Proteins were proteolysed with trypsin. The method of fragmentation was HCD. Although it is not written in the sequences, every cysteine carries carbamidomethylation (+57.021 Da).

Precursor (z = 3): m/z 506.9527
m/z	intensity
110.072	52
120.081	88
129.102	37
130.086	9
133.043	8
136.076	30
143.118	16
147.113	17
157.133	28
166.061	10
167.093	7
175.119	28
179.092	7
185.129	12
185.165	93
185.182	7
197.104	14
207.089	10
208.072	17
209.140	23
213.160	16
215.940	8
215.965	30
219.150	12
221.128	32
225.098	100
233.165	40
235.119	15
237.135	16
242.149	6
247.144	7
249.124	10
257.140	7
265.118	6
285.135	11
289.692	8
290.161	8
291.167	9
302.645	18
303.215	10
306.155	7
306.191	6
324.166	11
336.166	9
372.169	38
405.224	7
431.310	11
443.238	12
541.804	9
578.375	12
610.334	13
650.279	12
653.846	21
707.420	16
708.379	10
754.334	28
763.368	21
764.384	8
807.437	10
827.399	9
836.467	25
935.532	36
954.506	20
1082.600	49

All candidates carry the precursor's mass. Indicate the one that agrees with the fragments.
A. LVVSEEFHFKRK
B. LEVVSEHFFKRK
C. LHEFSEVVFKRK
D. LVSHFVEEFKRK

D = LVSHFVEEFKRK.

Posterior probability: 99%
Peaks accounted for:
185.165  a2
120.081  imm(F)
110.072  imm(H)
1082.600  y8
372.169  int SHF
129.102  y1-H2O
935.532  y7
836.467  y6
653.846  y10 2+
147.113  y1
213.160  b2
707.420  y5
610.334  y9 2+
578.375  y4
431.310  y3
324.166  int VSH
303.215  y2
130.086  y1-NH3
541.804  y8 2+
289.692  y4 2+
306.155  int VSH-H2O